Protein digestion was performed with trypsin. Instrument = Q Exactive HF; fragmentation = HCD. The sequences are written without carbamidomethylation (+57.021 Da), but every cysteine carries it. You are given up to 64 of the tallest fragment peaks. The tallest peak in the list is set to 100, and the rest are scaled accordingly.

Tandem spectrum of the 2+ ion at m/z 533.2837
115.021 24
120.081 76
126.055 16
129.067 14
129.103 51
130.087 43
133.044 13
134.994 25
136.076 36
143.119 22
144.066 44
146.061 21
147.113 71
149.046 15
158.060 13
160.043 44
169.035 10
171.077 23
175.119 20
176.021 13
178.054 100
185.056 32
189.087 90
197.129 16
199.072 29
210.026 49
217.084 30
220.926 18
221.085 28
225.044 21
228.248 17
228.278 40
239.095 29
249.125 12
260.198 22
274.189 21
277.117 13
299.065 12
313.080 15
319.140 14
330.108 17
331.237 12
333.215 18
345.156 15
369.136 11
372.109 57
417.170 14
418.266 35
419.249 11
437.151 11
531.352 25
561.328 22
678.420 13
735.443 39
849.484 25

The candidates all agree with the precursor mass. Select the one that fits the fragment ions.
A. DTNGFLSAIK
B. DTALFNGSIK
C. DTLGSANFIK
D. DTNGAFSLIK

A.

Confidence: almost certain
Labelled peaks:
- 189.09: a2+
- 120.08: F immonium
- 147.11: y1+
- 129.10: y1-H2O+
- 130.09: y1-NH3+
- 735.44: y7+
- 418.27: y4+
- 217.08: b2+
- 199.07: b2-H2O+
- 849.48: y8+
- 531.35: y5+
- 260.20: y2+
- 319.14: int NGF
- 678.42: y6+
- 331.24: y3+